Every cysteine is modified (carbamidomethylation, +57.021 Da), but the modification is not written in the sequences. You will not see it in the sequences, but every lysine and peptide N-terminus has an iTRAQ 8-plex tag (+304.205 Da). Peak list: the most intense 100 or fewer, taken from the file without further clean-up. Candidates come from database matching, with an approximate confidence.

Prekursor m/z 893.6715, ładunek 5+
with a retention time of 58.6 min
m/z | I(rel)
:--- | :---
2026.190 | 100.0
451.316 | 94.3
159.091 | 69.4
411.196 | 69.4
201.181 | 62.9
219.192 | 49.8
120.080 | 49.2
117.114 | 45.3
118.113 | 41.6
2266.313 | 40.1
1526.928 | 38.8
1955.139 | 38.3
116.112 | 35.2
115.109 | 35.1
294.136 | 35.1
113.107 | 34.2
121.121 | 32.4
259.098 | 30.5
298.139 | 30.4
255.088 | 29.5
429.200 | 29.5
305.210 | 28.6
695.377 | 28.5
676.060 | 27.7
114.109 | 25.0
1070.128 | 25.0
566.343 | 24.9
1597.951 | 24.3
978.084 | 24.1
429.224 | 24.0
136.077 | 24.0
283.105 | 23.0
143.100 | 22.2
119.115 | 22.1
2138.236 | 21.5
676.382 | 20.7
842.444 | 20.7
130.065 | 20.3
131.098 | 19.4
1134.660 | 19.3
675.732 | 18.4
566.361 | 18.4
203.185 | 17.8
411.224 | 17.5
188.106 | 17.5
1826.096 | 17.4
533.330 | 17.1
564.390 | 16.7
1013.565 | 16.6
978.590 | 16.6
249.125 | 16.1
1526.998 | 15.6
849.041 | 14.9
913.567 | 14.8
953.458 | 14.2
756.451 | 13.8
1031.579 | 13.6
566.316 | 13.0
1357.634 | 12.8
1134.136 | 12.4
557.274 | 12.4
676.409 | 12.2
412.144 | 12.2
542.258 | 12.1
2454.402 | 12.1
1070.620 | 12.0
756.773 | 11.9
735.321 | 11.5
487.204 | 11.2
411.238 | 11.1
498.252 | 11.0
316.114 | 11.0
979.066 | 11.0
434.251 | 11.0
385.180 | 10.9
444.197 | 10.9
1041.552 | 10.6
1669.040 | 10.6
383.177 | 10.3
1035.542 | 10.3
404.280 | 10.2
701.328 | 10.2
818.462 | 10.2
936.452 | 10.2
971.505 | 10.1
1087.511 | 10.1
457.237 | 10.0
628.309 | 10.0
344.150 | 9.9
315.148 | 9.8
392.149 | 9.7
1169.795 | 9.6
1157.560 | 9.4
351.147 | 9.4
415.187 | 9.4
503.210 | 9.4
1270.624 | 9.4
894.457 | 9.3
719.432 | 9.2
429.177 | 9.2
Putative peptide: KKIEDAVEEAIQWLEGNQLAEADEFEDK
Reliability: 0.99
Mods: only the fixed ones
Formula: C170[13C]28H315N47[15N]4O64
Calculated mass: 4463.3783 Da
Precursor mass error: -12.8 ppm
Explained intensity: 45%
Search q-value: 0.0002
Stretches of unproven order: K1-K2, I3-D5, L14-L19, A20-E21, A22-D23
Fragment annotation:
y1 451.316
y2 566.343
y3 695.377
y4 842.444
y5 971.505
y7 1157.560
y9 1357.634
b2 1169.795
b5 1526.928
b6^3+ 533.330
b7^2+ 849.041
b7^3+ 566.361
b8 1826.096
b8^2+ 913.567
b9 1955.139
b9^2+ 978.084
b10 2026.190
b10^3+ 676.060
b11^2+ 1070.128
b12^3+ 756.451
b13^3+ 818.462
int. EDA 316.114
Imm-W 159.091
tag ion 305.210
reporter 113.107
reporter 114.109
reporter 115.109
reporter 116.112
reporter 117.114
reporter 118.113
reporter 119.115
reporter 121.121
b9^2+ isotope 978.590

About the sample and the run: Species sampled: Arachis hypogaea. Conditions of this sample: run type: fraction series; material: shell; extract: high-pH reversed-phase peptide fraction; itraq channels: mixed treatment conditions. Digestion enzyme: trypsin. These spectra were measured on TripleTOF 5600.